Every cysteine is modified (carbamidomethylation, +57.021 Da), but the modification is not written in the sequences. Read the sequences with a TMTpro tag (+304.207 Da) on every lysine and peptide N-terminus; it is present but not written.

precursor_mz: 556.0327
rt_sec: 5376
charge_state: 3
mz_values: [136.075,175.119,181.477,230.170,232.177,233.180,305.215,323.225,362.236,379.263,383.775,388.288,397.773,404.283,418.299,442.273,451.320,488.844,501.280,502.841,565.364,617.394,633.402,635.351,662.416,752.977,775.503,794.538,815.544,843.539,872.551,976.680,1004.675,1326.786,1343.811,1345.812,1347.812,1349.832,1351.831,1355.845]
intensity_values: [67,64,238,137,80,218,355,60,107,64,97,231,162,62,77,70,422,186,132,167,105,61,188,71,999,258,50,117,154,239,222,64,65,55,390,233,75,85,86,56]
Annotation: intact tag at 305.215, b1 at 362.236, b2^2 at 397.773, y1 at 451.320, b4^2 at 502.841, y2 at 565.364, y3 at 662.416, y4 at 775.503, b2 at 794.538, y5 at 872.551, a4 at 976.680, b4 at 1004.675
Peptide candidates:
* GKPIPNK [99%]
Mods: only the fixed ones | Calculated mass: 1665.0759 Da | Precursor error: +0.2 ppm | Bond coverage: 6 of 6 | From protein: Pregnancy zone protein (Pzp, Q61838) | Protein positions: 375-381 | Measured neutral mass: 1665.076 Da | Order not fixed by the main ion series: none

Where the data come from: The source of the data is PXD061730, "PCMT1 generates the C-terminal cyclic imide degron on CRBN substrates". Species listed for the study: Homo sapiens and Mus musculus. For digestion, trypsin was used. Instrument: Orbitrap Eclipse (fragmentation by HCD).